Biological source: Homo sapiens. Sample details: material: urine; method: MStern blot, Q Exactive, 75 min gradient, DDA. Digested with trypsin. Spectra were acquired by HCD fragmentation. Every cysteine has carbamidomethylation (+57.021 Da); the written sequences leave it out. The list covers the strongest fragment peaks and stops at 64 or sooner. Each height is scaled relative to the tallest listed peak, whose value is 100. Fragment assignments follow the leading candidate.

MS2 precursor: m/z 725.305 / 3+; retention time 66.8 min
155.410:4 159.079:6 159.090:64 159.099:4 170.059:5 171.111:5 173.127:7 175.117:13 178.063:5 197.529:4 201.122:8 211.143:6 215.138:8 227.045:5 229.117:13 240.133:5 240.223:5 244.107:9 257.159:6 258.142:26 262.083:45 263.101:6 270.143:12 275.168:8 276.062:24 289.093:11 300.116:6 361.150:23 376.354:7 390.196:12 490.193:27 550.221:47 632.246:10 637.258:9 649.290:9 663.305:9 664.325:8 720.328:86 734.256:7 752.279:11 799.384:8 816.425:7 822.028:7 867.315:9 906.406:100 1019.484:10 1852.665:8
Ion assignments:
  275.17 y2
  390.20 y3
  550.22 y4
  663.31 y5
  720.33 y6
  906.41 y7
  1019.48 y8
  262.08 b2
  361.15 b3
  490.19 b4
  637.26 b5
  752.28 b6
  867.32 b7
  257.16 y2-H2O
  258.14 y2-NH3
  171.11 int GI
  201.12 int VE-CO
  229.12 int VE
  244.11 int WG
  263.10 int FD
  276.06 int DC
  289.09 int CQ
  159.09 immonium W
First choice: TCVEFDDCQIWGICDQK
How sure: very strong, 99%
Runners-up: none found
Backbone bonds with an ion: 13 of 16
From protein: Low-density lipoprotein receptor-related protein 2 (LRP2, P98164)
Position in protein: 345-361
Protein's organism: Homo sapiens
Precursor neutral mass: 2172.893 Da